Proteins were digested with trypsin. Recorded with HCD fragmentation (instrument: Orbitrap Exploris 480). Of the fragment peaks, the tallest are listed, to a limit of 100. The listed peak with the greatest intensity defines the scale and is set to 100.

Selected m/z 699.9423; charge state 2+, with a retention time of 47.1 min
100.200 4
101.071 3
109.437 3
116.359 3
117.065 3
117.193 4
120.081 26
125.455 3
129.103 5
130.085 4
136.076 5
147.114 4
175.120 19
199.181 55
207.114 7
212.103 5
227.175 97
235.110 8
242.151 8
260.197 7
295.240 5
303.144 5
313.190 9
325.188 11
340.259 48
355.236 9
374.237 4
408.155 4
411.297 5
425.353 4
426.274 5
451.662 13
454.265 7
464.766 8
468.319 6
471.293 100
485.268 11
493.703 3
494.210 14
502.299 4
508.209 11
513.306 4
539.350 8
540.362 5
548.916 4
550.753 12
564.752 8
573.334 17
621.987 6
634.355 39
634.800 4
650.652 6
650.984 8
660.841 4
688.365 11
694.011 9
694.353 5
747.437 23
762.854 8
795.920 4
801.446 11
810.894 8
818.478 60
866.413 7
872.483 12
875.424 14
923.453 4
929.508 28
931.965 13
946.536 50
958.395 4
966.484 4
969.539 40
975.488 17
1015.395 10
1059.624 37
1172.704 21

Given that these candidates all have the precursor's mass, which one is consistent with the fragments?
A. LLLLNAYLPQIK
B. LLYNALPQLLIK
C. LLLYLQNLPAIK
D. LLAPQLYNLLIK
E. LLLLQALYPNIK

Answer: E

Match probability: 99%
Labelled peaks: 147.114 = y1 | 260.197 = y2 | 374.237 = y3 | 471.293 = y4 | 634.355 = y5 | 747.437 = y6 | 818.478 = y7 | 946.536 = y8 | 1059.624 = y9 | 1172.704 = y10 | 227.175 = b2 | 340.259 = b3 | 129.103 = y1-H2O | 130.085 = y1-NH3 | 454.265 = y4-NH3 | 801.446 = y7-NH3 | 929.508 = y8-NH3 | 199.181 = a2 | 212.103 = int(PN) | 242.151 = int(LQ) | 313.190 = int(LQA) | 325.188 = int(PNI) | 355.236 = int(LLQ) | 426.274 = int(LLQA) | 468.319 = int(LLLQ) | 101.071 = immonium Q | 136.076 = immonium Y